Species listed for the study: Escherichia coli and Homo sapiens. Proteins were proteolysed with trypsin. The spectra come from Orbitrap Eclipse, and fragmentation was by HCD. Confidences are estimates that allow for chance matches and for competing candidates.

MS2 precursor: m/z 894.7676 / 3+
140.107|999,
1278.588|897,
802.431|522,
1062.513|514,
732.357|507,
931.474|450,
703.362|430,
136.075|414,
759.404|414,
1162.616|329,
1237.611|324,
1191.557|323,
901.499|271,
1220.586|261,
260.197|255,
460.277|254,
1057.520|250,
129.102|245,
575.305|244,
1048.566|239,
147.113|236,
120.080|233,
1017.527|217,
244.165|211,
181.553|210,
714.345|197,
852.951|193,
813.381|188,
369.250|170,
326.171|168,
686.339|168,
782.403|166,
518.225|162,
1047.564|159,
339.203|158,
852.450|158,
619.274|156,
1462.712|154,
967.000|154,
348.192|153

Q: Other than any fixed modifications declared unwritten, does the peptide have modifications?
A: Yes, the peptide has propionylation on K12.

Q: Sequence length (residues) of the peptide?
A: It contains 23 residues.

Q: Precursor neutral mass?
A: 2681.281 Da, from (m/z − 1.00728) × 3.

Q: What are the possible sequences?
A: ITSGPFEPDLYK(prop)SEMEVQDAELK
Confidence: 90%
Could also be: none close

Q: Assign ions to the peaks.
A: 147.11 [y1 +K], 260.20 [y2 +L], 460.28 [y4 +AE], 575.31 [y5 +D], 703.36 [y6 +Q], 802.43 [y7 +V], 931.47 [y8 +E], 1062.51 [y9 +M], 1191.56 [y10 +E], 1278.59 [y11 +S], 1462.71 [y12 +K(prop)], 732.36 [b7], 1057.52 [b10 +PDL], 1220.59 [b11 +Y], 129.10 [y1-18], 686.34 [y6-17], 714.35 [b7-18], 326.17 [int PDL], 348.19 [int YK(prop)], 120.08 [imm(F)], 136.08 [imm(Y)]

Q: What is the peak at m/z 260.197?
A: What appears at m/z 260.197 is y2, namely the last 2 residues (LK), charge 1+.